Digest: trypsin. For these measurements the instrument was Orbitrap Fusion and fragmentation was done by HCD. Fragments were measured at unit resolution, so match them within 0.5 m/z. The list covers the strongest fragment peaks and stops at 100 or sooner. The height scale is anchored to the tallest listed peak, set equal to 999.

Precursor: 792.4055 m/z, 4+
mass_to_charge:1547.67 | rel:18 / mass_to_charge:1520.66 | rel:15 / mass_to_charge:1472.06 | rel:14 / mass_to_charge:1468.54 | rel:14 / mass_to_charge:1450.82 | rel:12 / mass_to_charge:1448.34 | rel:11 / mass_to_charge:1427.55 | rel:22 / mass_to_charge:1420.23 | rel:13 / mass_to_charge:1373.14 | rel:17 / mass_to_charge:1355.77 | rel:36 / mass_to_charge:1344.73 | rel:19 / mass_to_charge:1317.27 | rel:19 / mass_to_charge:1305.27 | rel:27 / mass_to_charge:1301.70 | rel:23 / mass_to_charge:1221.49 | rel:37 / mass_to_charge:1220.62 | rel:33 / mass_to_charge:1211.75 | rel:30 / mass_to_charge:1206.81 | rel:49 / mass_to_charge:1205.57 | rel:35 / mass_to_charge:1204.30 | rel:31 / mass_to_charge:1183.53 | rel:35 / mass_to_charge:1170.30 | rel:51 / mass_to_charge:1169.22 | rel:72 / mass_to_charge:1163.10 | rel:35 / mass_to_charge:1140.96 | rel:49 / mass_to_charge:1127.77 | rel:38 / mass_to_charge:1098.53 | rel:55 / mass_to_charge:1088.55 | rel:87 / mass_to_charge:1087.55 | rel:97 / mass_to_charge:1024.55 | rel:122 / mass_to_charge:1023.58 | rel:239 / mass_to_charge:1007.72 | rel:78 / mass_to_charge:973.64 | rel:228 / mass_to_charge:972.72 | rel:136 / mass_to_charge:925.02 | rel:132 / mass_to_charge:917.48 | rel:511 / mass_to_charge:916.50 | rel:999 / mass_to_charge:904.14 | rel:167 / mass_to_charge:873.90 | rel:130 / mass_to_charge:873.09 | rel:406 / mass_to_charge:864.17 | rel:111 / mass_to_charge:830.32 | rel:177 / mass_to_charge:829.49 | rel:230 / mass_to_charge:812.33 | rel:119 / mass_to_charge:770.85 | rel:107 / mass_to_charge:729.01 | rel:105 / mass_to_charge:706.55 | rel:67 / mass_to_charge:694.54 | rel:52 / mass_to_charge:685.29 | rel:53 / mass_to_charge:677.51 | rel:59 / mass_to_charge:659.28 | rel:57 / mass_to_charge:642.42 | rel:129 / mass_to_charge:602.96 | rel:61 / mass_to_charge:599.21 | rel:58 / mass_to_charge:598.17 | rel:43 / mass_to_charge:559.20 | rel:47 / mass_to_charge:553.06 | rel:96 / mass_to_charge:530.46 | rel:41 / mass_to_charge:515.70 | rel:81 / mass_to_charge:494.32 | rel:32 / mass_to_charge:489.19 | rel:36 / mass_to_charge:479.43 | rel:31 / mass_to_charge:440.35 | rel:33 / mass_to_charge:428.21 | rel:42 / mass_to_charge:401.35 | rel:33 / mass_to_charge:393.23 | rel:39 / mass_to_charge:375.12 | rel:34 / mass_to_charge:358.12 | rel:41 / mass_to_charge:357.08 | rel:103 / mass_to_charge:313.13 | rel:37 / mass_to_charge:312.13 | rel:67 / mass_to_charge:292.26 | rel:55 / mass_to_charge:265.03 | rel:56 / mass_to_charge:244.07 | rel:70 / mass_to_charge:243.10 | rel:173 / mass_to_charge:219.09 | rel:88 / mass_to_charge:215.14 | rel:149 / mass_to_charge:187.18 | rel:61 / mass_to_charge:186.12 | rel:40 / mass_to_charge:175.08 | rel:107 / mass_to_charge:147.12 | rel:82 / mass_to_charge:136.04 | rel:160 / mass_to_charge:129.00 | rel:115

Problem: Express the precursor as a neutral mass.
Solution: In daltons, 3165.593, from (m/z − 1.00728) × 4.

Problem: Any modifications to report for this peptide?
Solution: Nope.

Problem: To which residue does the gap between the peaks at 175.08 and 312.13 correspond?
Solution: Observed 137.05, residue mass 137.06, matched to histidine (H).

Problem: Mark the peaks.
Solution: 175.08 [y1+]; 312.13 [y2+]; 642.42 [y10++]; 829.49 [y14++]; 873.09 [y15++]; 916.50 [y16++]; 972.72 [y17++]; 1023.58 [y18++]; 1087.55 [y19++]; 243.10 [b2+]; 559.20 [b5+]; 598.17 [b6-H2O+]; 599.21 [b6-NH3+]; 1205.57 [b11-NH3+]; 215.14 [a2+]; 812.33 [b8-H2O+ or y6-H2O+]; 830.32 [y6+ or b8+]; 136.04 [immonium Y]

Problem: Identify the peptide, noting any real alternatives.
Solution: IETTNGLTYQTISSGSTESRPLLYIEHR (prob. 99%)